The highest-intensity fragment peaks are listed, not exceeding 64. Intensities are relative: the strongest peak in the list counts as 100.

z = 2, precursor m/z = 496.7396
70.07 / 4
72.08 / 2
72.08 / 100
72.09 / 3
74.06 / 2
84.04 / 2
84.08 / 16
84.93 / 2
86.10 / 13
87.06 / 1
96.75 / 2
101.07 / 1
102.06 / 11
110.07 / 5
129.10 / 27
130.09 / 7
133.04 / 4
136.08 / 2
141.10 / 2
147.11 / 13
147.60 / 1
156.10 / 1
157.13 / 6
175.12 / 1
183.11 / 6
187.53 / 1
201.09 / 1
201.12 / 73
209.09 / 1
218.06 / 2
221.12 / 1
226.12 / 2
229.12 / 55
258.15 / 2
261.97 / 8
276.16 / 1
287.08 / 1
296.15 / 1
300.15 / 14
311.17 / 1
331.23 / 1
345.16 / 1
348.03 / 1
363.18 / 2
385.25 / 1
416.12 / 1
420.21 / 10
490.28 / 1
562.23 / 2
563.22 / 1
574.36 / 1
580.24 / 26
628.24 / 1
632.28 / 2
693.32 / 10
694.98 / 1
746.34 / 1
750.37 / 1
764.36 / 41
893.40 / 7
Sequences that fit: {"VEAIC(cam)GSEK": 0.99}
Modified residues: carbamidomethylation on C5
Monoisotopic mass: 991.4644 Da
Precursor error: +0.2 ppm
Explained intensity: 86%
Neutral mass: 991.465 Da
Matched peaks: {"immonium V": 72.08, "immonium E-H2O": 84.04, "immonium K-NH3": 84.08, "immonium L/I": 86.10, "immonium E": 102.06, "y1-H2O": 129.10, "y1-NH3": 130.09, "immonium C(cam)": 133.04, "y1": 147.11, "internal EA": 201.09, "a2": 201.12, "internal C(cam)G": 218.06, "b2": 229.12, "y2-H2O": 258.15, "y2": 276.16, "b3": 300.15, "internal AIC(cam)": 345.16, "y3": 363.18, "y4": 420.21, "y5-H2O": 562.23, "y5-NH3": 563.22, "y5": 580.24, "y6": 693.32, "y7": 764.36, "y8": 893.40}

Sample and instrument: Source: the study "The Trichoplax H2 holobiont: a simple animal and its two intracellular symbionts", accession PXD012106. Origin (species): Trichoplax sp. H2. Experimental condition: material: whole animals. Cleaved with trypsin. Setup: Q Exactive, HCD.